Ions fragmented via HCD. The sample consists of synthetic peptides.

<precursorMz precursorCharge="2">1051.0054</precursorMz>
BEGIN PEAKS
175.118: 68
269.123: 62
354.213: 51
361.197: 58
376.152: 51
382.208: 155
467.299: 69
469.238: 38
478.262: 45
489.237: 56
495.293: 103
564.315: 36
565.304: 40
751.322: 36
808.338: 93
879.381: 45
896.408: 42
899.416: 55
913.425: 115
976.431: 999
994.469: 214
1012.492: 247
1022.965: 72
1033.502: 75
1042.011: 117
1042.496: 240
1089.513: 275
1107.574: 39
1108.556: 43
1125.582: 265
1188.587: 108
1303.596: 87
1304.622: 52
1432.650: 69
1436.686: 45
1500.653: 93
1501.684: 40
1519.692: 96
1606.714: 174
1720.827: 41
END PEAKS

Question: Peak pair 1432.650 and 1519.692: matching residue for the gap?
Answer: Taking the difference yields 87.042, in agreement with serine (S), residue mass 87.032.

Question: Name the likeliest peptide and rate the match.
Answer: LPGNLSSEDVLPAGC[+57.0215]TEWR
Reliability: near certain

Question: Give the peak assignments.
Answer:
175.12,y1+
269.12,internal PGN
354.21,a4+
361.20,y2+
382.21,b4+
467.30,a5+
469.24,internal PGNLS
478.26,b5-NH3+
495.29,b5+
564.32,b6-H2O+
565.30,b6-NH3+
751.32,y5+
808.34,y6+
879.38,y7+
896.41,b9-NH3+
913.43,b9+
976.43,y8+
994.47,y18++
1012.49,b10+
1042.01,prec-H2O++
1042.50,prec-NH3++
1089.51,y9+
1107.57,b11-H2O+
1108.56,b11-NH3+
1125.58,b11+
1188.59,y10+
1303.60,y11+
1432.65,y12+
1501.68,y13-H2O+
1519.69,y13+
1606.71,y14+

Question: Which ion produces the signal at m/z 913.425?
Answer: At m/z 913.425 the ion is b9+, which denotes the first 9 residues (LPGNLSSED), charge 1+.

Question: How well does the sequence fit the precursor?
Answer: The computed m/z is 1051.0046; the error is therefore +0.8 ppm.

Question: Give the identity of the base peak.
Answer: The peak at m/z 976.431 is assigned to y8+, which represents the last 8 residues (PAGCTEWR), charge 1+.

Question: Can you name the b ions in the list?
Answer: b4, b5, b9, b10 and b11.